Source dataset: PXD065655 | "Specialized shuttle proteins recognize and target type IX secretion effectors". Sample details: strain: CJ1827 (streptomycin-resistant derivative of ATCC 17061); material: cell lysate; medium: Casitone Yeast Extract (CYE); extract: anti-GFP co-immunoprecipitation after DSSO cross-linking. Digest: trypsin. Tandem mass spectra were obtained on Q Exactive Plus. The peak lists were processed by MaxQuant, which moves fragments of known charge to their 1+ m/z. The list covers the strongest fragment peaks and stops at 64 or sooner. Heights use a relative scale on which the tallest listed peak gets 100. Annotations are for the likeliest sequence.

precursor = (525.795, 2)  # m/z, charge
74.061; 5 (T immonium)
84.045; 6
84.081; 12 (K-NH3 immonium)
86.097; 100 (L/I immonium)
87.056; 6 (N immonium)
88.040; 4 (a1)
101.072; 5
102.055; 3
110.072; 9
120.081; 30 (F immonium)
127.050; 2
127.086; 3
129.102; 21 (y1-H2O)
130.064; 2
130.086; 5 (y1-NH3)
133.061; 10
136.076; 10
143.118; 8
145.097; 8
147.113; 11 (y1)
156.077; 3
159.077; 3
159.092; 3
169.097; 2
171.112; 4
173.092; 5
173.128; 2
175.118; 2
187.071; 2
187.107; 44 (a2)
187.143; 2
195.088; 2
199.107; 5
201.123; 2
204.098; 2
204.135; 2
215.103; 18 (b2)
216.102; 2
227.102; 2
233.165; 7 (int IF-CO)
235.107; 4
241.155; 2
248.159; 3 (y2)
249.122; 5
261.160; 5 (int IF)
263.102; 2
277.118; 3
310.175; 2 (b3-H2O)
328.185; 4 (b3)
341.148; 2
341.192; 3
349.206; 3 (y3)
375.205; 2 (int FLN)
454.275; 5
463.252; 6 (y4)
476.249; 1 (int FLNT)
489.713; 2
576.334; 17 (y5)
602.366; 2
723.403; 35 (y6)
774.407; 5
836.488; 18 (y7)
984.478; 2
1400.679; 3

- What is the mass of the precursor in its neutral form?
  1049.575 Da, the result of (m/z minus 1.00728) times 2.

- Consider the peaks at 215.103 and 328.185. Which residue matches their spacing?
  Measured gap 113.082 versus residue mass 113.084: a match to leucine or isoleucine (L/I).

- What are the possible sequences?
    DVIFLNTTK: very strong, 99%

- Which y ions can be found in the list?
  y1, y2, y3, y4, y5, y6 and y7.